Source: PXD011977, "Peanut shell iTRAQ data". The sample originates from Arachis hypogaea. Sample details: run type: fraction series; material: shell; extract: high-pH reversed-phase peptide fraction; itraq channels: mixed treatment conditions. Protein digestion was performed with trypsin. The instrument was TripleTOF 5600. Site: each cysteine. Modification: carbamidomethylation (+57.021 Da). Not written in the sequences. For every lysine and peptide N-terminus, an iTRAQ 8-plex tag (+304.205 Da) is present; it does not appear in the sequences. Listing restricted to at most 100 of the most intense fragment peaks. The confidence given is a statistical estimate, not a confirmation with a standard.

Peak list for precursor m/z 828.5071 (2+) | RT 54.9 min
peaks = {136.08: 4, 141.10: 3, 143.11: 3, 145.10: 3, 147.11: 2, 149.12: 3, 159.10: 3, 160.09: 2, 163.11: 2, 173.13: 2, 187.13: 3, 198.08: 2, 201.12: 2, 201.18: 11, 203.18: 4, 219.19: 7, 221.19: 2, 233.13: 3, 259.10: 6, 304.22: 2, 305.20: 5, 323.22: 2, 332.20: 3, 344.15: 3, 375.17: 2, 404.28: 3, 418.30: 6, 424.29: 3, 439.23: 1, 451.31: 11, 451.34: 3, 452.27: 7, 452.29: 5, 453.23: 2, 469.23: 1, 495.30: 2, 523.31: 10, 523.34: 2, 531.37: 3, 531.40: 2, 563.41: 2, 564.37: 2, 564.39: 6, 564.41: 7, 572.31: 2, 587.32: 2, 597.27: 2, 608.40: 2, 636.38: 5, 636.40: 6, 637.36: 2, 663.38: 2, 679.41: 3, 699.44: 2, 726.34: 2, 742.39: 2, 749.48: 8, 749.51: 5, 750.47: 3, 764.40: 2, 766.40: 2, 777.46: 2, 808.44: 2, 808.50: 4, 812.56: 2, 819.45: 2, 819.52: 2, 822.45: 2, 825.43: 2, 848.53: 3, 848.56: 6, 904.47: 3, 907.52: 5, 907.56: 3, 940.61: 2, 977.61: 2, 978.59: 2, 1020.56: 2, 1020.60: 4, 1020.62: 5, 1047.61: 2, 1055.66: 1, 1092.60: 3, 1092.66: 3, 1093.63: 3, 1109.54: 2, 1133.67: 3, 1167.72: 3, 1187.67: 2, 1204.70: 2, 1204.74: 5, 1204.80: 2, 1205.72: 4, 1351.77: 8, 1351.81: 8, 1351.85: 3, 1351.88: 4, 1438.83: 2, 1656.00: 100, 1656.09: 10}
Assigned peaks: 451.31 y1, 523.31 b2, 749.48 b4, 564.41 y2, 848.56 b5, 636.40 b3, 1204.74 y8, 452.29 b1, 1020.62 y6, 1205.72 b8, 424.29 a1, 819.52 prec-H2O^2, 977.61 b6, 608.40 a3
Best match: FALLVEDLK
Probability: 99%
Elemental formula: C64[13C]14H130N16[15N]2O20
Calculated mass: 1655.0119 Da
Error: -7.4 ppm
Explained intensity: 17%
Bond coverage: 8 of 8
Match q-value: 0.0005
Residues the ladder does not order: none